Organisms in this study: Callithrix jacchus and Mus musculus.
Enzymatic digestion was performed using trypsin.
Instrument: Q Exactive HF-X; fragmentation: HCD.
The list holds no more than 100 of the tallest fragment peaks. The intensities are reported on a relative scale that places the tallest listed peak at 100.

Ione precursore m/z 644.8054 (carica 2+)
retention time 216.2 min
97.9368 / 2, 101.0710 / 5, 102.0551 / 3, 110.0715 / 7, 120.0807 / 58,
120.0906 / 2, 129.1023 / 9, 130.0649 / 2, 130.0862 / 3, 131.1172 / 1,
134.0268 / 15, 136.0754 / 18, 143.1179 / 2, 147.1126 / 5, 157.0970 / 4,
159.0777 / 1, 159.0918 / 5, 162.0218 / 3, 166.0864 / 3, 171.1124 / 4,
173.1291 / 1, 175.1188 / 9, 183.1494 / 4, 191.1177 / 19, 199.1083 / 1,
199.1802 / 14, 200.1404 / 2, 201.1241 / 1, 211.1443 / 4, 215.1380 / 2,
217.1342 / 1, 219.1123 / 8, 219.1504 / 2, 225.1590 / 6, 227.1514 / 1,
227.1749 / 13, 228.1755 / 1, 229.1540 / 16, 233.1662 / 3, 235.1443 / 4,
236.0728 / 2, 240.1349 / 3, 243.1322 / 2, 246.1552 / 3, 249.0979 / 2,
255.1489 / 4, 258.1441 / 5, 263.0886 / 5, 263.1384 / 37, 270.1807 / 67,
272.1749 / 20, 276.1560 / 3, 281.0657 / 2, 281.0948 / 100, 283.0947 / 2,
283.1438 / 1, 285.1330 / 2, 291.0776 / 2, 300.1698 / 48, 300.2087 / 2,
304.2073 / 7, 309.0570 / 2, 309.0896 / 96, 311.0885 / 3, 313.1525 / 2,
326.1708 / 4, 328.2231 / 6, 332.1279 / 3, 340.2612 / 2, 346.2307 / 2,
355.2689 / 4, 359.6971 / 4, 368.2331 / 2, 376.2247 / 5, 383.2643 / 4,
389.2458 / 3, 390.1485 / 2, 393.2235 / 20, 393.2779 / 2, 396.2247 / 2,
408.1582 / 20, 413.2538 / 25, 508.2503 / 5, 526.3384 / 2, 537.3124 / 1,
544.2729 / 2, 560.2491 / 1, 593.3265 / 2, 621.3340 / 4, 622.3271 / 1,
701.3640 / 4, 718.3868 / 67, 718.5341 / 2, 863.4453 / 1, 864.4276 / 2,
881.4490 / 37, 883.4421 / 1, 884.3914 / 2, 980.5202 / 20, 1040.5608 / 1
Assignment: C(+58.01)FVYPLDFAR
Estimated probability: 99%
Mods: carboxymethylation on C1
Chemical formula: C61H85N13O16S
Calculated monoisotopic mass: 1287.5958 Da
Mass error: +0.4 ppm
Explained intensity: 60%
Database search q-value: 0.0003
Termini: one end was not made by the enzyme
Residues whose order the peaks leave open: C1-F2
What each peak is: 120.0807 is F immonium, 134.0268 is a1, 136.0754 is Y immonium, 175.1188 is y1, 183.1494 is int. PL-28, 191.1177 is int. FA-28, 211.1443 is int. PL, 219.1123 is int. FA, 235.1443 is int. VY-28, 246.1552 is y2, 263.1384 is int. VY, 281.0948 is a2, 291.0776 is b2-18, 309.0896 is b2, 326.1708 is int. PLD, 359.6971 is y6(2+), 390.1485 is b3-18, 393.2235 is y3, 408.1582 is b3, 508.2503 is y4, 544.2729 is int. PLDFA, 621.3340 is y5, 701.3640 is y6-17, 718.3868 is y6, 863.4453 is y7-18, 864.4276 is y7-17, 881.4490 is y7, 980.5202 is y8